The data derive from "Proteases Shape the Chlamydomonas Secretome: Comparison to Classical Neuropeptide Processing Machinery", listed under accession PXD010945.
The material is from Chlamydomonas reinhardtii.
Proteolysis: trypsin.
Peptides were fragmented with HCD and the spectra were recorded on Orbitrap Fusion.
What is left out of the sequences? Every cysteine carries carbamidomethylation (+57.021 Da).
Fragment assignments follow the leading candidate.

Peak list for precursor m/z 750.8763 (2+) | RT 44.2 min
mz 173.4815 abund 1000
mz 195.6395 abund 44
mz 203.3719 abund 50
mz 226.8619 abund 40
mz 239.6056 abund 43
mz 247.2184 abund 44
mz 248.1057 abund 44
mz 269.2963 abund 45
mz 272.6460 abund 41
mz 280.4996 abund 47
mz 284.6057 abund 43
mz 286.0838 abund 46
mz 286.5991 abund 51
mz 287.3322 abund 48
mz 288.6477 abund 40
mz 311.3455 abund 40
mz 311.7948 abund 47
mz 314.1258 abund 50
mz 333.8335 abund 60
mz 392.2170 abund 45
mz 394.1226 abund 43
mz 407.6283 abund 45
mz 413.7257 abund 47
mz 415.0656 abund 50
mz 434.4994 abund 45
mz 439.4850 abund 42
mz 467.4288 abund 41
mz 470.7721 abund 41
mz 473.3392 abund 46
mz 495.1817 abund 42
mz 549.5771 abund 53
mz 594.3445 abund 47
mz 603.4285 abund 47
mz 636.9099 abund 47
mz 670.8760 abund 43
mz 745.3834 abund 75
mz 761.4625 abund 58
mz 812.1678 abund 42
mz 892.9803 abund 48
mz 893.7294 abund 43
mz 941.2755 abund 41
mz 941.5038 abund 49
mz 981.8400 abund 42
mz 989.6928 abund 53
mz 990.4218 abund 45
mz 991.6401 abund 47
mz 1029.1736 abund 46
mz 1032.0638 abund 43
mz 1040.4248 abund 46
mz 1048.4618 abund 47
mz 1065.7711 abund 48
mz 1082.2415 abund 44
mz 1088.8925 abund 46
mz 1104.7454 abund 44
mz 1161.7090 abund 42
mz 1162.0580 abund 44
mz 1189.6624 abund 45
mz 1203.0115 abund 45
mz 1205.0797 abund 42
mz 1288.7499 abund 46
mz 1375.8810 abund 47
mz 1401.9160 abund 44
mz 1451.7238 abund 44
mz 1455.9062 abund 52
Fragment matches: {"745.38": "y7", "941.50": "y9", "413.73": "y8-H2O(2+)"}
Best candidate: GGSWTAPVPNKGDSK
Probability correct: 60%
Measured neutral mass: 1499.738 Da